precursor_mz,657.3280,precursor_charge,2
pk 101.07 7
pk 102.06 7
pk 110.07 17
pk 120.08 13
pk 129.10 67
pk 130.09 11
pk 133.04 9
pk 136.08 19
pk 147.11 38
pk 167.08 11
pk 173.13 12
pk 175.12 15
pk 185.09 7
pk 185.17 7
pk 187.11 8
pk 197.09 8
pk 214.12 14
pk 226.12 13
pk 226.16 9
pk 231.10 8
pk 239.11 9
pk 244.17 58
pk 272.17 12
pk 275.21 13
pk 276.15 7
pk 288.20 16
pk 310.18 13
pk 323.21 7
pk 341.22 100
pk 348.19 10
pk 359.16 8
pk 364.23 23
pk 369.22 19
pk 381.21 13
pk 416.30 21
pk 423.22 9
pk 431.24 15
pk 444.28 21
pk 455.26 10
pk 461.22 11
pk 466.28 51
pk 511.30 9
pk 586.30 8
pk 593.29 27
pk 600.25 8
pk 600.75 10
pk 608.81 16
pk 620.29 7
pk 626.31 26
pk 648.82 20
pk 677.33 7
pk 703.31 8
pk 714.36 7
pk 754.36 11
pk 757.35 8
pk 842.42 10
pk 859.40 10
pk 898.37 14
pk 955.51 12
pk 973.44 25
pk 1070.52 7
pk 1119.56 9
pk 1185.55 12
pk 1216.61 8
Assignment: KDDIQQMNPPK, 65%; or KDDLQQMNPPK, 35%
I/L variants: identical fragment masses.
Fragment assignments (top candidate): Q immonium 101.07 | y1-18 129.10 | y1-17 130.09 | y1 147.11 | b2-18 226.12 | y2-18 226.16 | y2 244.17 | y3-18 323.21 | y3 341.22 | b3 359.16 | y4 455.26 | y5 586.30 | y10^2 593.29 | precursor-17^2 648.82 | y6 714.36 | y7 842.42 | b7 859.40 | y8 955.51 | b8 973.44 | y9 1070.52 | y10 1185.55

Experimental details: Protein cleavage by trypsin. Data were collected on Q Exactive HF.